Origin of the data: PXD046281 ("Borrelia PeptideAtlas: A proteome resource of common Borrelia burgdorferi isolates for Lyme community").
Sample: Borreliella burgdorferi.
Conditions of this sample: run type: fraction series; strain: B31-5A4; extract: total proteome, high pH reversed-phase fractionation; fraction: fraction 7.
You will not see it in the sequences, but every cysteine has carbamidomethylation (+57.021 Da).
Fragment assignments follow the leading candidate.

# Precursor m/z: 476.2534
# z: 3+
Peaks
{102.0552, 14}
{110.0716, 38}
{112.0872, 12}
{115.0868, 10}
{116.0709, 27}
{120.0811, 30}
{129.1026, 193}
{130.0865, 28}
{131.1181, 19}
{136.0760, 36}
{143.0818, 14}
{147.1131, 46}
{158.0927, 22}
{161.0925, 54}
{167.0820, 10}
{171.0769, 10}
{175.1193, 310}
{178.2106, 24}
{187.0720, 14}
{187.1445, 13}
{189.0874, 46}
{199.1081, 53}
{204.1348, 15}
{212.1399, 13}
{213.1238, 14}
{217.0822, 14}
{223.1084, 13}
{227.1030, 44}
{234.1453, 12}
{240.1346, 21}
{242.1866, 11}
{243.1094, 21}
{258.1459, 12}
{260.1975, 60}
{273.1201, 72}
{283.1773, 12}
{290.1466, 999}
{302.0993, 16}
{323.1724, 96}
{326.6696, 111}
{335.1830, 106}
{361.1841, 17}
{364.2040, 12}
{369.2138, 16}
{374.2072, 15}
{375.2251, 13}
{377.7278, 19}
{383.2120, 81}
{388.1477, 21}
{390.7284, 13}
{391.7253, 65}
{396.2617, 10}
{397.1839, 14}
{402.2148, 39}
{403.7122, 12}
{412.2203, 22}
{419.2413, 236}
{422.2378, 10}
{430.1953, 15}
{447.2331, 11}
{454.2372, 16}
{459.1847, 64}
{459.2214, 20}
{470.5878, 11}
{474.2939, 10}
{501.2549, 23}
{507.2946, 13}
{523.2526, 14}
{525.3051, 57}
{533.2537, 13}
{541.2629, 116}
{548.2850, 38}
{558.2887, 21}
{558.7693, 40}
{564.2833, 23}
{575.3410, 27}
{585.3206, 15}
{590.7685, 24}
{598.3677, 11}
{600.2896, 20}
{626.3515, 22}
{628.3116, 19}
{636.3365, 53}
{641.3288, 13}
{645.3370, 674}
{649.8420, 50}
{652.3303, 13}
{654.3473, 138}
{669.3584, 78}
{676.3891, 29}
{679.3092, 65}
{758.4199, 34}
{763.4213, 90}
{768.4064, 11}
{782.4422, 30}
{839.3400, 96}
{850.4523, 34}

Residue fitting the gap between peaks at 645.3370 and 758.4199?
Here the gap is 113.0829, a match for leucine or isoleucine (L/I) with its residue mass of 113.0841.

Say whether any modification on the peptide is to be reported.
Yes, namely acetylation on the N-terminus and deamidation on N7.

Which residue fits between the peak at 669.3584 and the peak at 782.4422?
The gap comes to 113.0838. The residue that fits is leucine or isoleucine (L/I), residue mass 113.0841.

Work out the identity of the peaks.
147.1131 y1, 260.1975 y2, 204.1348 y3^2+, 669.3584 y5, 335.1830 y5^2+, 782.4422 y6, 391.7253 y6^2+, 645.3370 b5, 758.4199 b6, 129.1026 y1-18, 130.0865 y1-17, 242.1866 y2-18, 652.3303 y5-17, 326.6696 y5-17^2+, 383.2120 y6-17^2+, 628.3116 b5-17, 470.5878 precursor-17^3+, 523.2526 int LN(deam)FF, 120.0811 imm(F)

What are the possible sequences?
(ac)-FIDNILN(deam)FFLK
Estimated probability: 90%

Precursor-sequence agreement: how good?
The theoretical m/z is 476.2587, which gives an error of -11.2 ppm.

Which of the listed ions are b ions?
b5 and b6.